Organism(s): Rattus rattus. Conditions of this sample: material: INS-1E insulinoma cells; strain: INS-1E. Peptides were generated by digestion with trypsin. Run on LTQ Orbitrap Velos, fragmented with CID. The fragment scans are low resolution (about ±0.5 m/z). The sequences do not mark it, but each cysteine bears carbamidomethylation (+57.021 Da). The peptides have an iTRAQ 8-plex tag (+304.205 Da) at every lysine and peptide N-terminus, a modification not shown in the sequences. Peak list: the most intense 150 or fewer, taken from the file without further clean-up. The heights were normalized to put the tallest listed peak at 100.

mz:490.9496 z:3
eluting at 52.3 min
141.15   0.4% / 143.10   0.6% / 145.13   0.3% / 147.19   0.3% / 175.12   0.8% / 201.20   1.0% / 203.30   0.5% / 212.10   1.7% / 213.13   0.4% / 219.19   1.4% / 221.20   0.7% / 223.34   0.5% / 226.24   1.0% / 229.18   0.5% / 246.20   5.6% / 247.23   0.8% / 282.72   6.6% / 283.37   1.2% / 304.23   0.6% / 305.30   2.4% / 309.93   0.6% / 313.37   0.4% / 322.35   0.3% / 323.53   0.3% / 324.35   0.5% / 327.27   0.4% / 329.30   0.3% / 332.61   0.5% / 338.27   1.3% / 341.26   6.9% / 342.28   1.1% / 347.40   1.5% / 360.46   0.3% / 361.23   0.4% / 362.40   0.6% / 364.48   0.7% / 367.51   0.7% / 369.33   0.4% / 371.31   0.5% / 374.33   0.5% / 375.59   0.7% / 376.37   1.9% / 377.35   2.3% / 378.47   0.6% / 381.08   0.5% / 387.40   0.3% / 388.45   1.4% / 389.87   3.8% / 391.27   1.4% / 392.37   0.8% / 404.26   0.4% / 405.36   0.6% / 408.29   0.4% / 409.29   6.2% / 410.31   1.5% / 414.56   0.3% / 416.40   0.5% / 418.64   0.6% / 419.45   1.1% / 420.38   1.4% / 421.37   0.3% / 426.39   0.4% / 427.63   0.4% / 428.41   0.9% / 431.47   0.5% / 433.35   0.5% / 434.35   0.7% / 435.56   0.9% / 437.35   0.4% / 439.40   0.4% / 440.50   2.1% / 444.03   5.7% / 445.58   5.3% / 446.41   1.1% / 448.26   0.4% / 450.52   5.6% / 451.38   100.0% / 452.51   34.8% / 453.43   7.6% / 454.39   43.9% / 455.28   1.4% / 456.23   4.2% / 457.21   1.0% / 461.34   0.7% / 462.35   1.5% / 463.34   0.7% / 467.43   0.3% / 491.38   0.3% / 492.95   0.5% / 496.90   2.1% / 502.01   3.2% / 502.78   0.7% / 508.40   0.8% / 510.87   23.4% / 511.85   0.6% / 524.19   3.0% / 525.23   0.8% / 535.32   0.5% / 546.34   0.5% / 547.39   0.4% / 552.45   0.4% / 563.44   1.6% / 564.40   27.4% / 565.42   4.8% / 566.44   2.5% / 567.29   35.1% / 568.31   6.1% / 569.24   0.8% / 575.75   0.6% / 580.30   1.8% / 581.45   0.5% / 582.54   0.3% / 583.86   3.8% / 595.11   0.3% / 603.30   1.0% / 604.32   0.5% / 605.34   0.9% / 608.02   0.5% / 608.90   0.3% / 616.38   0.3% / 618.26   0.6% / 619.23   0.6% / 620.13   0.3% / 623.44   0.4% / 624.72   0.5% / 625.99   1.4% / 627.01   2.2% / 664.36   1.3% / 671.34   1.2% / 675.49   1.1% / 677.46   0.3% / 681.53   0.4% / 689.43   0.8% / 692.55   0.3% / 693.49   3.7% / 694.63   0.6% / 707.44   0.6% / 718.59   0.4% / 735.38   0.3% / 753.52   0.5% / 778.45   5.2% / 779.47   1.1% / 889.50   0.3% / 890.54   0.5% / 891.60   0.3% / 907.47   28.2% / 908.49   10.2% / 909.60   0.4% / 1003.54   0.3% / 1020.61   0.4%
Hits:
* FDPNEIK | 99%
Modified residues: only the fixed ones; Elemental formula: C53[13C]14H107N15[15N]2O19; Monoisotopic mass: 1469.8340 Da; Precursor error: -4.7 ppm; Bonds covered: 4 of 6; Neutral mass: 1469.827 Da
Peaks accounted for: 451.38 y1, 564.40 y2, 282.72 y2^2, 693.49 y3, 567.29 b2, 778.45 b4, 389.87 b4^2, 907.47 b5, 454.39 b5^2, 452.51 y1 iso1, 565.42 y2 iso1, 568.31 b2 iso1, 694.63 y3 iso1, 779.47 b4 iso1, 908.49 b5 iso1